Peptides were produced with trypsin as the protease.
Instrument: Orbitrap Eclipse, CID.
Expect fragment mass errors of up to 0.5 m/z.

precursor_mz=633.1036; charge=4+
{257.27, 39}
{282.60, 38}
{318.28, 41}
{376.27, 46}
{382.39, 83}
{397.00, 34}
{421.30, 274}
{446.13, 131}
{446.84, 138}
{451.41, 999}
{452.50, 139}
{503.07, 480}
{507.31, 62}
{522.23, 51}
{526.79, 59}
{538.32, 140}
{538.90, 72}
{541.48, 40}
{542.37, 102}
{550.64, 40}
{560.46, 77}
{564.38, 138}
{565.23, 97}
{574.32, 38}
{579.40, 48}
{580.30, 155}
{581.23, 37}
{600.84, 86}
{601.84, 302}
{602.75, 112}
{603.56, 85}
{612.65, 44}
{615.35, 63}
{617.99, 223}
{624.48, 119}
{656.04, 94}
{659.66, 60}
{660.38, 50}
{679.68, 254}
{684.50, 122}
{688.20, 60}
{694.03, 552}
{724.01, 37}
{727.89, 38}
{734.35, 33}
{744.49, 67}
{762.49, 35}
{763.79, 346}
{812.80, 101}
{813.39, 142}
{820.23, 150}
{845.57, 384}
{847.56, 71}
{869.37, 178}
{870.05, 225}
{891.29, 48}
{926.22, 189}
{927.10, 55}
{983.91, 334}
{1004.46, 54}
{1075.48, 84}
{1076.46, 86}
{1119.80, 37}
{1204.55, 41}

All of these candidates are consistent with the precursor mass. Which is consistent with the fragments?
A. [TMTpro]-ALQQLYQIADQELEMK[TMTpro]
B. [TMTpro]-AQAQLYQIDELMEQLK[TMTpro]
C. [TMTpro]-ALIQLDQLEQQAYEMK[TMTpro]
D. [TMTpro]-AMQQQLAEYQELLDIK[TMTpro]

The answer is D. Matching the b and y ions to the spectrum gives 3 for A, 4 for B, 4 for C and 14 for D.

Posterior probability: 99%
Fragment assignments: 376.27: b1, 382.39: b4^2+, 397.00: y4^2+, 451.41: y1, 452.50: y1 isotope, 503.07: b6^2+, 507.31: b2, 564.38: y2, 679.68: y3, 684.50: b9^2+, 763.79: y10^2+, 813.39: b11^2+, 820.23: y11^2+, 926.22: b13^2+, 983.91: b14^2+